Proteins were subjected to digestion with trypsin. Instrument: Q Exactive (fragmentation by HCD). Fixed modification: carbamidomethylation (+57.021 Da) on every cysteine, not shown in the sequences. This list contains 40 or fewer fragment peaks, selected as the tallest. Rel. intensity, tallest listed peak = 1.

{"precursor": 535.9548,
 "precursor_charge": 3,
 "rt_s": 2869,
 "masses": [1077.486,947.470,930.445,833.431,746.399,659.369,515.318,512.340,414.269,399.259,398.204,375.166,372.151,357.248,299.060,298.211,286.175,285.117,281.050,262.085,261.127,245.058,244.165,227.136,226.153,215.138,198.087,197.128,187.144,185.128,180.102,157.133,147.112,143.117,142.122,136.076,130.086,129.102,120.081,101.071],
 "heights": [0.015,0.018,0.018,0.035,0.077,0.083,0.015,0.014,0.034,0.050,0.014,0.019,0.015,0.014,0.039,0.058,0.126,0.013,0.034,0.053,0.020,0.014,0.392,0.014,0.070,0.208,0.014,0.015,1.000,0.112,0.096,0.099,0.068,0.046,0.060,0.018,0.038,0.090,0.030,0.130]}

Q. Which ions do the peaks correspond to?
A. [(187.144, "a2"), (244.165, "y2"), (215.138, "b2"), (286.175, "b3"), (185.128, "internal IA"), (157.133, "internal IA-CO"), (129.102, "y1-H2O"), (659.369, "b6"), (746.399, "y8"), (226.153, "y2-H2O"), (147.112, "y1"), (298.211, "internal IAL"), (262.085, "internal M[Oxidation]N"), (399.259, "b4"), (130.086, "y1-NH3"), (833.431, "y9"), (414.269, "y4"), (261.127, "internal IM[Oxidation]"), (375.166, "internal IM[Oxidation]N"), (947.470, "b9"), (930.445, "b9-NH3"), (515.318, "y5"), (1077.486, "y11-NH3"), (197.128, "b2-H2O"), (227.136, "y2-NH3"), (512.340, "b5"), (357.248, "y3")]

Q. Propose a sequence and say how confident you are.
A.
#1 TIALIM[Oxidation]NSSGSTGLPK	very strong

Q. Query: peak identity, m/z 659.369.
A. Ion: b6. m/z: 659.369. Corresponds to the first 6 residues (TIALIM), charge 1+.

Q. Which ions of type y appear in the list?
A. y1, y2, y3, y4, y5, y8 and y9.

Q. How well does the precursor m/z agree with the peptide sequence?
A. The theoretical value, m/z 535.9554, yields a relative error of -1.1 ppm.

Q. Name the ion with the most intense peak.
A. The peak at m/z 187.144 is assigned to a2, which represents the first 2 residues (TI), charge 1+, minus CO.